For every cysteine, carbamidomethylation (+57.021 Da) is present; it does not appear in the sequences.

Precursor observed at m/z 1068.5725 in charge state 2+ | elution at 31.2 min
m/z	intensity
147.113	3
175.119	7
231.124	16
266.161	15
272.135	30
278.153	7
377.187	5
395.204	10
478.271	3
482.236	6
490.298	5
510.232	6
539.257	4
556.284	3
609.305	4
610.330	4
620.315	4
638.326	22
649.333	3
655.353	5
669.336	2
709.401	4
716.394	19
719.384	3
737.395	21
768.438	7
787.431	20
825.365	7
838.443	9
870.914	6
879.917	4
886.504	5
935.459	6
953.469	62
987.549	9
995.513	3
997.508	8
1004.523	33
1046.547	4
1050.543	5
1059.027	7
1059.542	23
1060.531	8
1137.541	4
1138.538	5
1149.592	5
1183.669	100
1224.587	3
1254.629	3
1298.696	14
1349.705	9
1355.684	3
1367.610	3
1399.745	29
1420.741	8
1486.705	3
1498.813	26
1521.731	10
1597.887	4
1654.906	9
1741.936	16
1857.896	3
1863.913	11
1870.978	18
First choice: KHESGVVTDPVTVAPETTLR
Conf.: 0.99
Modified residues: none; Cleavages seen: 15 of 19; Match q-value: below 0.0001; From protein: Inosine-5'-monophosphate dehydrogenase (guaB, A0A6L9JFE6); Position in protein: 88-107; Species: Photorhabdus laumondii; Observed mass: 2135.130 Da
Explained peaks:
147.113	3	unknown
175.119	7	y1
231.124	16	unknown
266.161	15	b2
272.135	30	unknown
278.153	7	unknown
377.187	5	unknown
395.204	10	b3
478.271	3	unknown
482.236	6	b4
490.298	5	y4
510.232	6	unknown
539.257	4	b5
556.284	3	unknown
609.305	4	unknown
610.330	4	a6
620.315	4	b6-18
638.326	22	b6
649.333	3	unknown
655.353	5	unknown
669.336	2	unknown
709.401	4	a7
716.394	19	y6
719.384	3	b7-18
737.395	21	b7
768.438	7	unknown
787.431	20	y7
825.365	7	unknown
838.443	9	b8
870.914	6	unknown
879.917	4	unknown
886.504	5	y8
935.459	6	b9-18
953.469	62	b9
987.549	9	y9
995.513	3	y19-18^2
997.508	8	unknown
1004.523	33	y19^2
1046.547	4	unknown
1050.543	5	unknown
1059.027	7	unknown
1059.542	23	unknown
1060.531	8	unknown
1137.541	4	unknown
1138.538	5	unknown
1149.592	5	b11
1183.669	100	y11
1224.587	3	unknown
1254.629	3	unknown
1298.696	14	y12
1349.705	9	b13
1355.684	3	unknown
1367.610	3	unknown
1399.745	29	y13
1420.741	8	b14
1486.705	3	unknown
1498.813	26	y14
1521.731	10	unknown
1597.887	4	y15
1654.906	9	y16
1741.936	16	y17
1857.896	3	unknown
1863.913	11	unknown
1870.978	18	y18

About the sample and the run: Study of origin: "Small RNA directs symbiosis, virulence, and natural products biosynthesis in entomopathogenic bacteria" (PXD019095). The analysed material came from Photorhabdus laumondii. Proteins were digested with trypsin. MS/MS acquired on Q Exactive.